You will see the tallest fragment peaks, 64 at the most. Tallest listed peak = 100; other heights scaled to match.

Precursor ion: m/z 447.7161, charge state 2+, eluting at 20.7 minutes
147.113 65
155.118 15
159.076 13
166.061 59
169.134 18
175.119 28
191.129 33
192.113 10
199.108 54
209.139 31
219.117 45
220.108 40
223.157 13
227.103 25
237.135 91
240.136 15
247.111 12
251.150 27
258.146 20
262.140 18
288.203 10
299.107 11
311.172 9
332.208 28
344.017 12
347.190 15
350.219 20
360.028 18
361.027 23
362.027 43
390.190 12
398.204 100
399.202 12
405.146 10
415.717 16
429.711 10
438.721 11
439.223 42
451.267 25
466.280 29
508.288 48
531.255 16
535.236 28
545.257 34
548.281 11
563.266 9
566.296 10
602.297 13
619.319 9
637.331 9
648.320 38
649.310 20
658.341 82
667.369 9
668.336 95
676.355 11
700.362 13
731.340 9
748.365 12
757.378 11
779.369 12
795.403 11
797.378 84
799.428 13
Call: PESDKYR
Match probability: 0.70
Alternative assignments: M(ox)VLSGEDK 0.10
The fragments do not clearly separate these candidates.
Ion assignments for the leading candidate: y1 (175.119); y3 (466.280); y5 (668.336); y6 (797.378); b2 (227.103); y6-H2O (779.369); y6-H2O++ (390.190); a2 (199.108)

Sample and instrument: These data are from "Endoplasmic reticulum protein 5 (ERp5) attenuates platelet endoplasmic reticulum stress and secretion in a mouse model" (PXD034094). The specimen is from Mus musculus. The peptides come from proteins digested with trypsin. MS/MS on Q Exactive HF, fragmentation by HCD.